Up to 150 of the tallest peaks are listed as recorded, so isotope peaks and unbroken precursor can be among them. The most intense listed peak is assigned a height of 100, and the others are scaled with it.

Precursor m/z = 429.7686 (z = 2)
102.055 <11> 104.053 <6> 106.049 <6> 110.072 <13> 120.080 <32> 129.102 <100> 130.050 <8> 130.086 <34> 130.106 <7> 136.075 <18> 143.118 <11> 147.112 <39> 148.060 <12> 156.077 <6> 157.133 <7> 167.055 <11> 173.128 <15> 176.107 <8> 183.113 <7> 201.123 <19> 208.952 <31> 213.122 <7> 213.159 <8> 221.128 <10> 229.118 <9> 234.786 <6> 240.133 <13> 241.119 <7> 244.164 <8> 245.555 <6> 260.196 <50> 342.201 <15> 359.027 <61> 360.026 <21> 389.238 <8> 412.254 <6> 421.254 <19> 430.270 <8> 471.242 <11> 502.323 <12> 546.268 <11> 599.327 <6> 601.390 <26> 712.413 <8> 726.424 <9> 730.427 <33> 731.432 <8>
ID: KEVIELK, 0.99
Modified residues: none
Elemental formula: C39H71N9O12
Calculated monoisotopic mass: 857.5222 Da
Precursor error: +0.5 ppm
Share of listed intensity explained: 50%
Bond coverage: 6 of 6
Protein: Small ribosomal subunit protein uS2 (rpsB, A0ABX6J8U9)
Protein positions: 132-138
Ions assigned:
102.055,E immonium
129.102,y1-H2O
130.086,y1-NH3
130.106,y1-H2O isotope
147.112,y1
240.133,b2-H2O
241.119,b2-NH3
260.196,y2
342.201,internal EVI
389.238,y3
421.254,precursor-NH3²⁺
471.242,internal EVIE
502.323,y4
601.390,y5
730.427,y6
731.432,y6 isotope

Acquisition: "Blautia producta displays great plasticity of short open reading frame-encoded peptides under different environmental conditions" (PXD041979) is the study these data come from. In terms of species, the sample is from Blautia producta ATCC 27340 = DSM 2950. The peptides result from digestion with trypsin. The fragments were produced by HCD.